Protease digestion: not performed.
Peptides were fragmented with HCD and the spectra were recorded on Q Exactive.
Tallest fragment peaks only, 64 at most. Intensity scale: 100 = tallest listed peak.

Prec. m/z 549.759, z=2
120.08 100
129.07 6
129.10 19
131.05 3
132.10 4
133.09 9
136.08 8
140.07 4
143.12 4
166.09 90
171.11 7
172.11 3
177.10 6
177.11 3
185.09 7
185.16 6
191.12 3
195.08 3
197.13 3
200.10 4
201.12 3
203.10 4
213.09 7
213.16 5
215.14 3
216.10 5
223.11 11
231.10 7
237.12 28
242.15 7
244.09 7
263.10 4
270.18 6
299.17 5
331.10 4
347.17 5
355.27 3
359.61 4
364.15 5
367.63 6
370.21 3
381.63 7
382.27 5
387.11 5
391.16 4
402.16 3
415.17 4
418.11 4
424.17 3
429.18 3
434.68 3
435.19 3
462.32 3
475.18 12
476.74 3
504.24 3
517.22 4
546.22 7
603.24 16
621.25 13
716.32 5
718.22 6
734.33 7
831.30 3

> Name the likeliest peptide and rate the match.
  ETFDAGLQAF (99%)

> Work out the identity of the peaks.
F immonium 120.08
int(AG) 129.07
int(GL-CO) 143.12
y1 166.09
int(GL) 171.11
int(QA-CO) 172.11
int(QA) 200.10
a2 203.10
b2-H2O 213.09
b2 231.10
y2 237.12
int(LQ) 242.15
int(DAG) 244.09
int(FD) 263.10
int(GLQ) 299.17
y3-H2O 347.17
int(TFD) 364.15
int(AGLQ) 370.21
int(FDAG) 391.16
int(TFDA) 435.19
b4-H2O 475.18
b5-H2O 546.22
b6-H2O 603.24
b6 621.25
b7-H2O 716.32
b7 734.33

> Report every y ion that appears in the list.
y1 and y2.

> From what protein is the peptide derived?
Spectrin alpha chain, non-erythrocytic 1 (SPTAN1, Q13813), residues 2019 to 2028.

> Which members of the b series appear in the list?
b2, b6 and b7.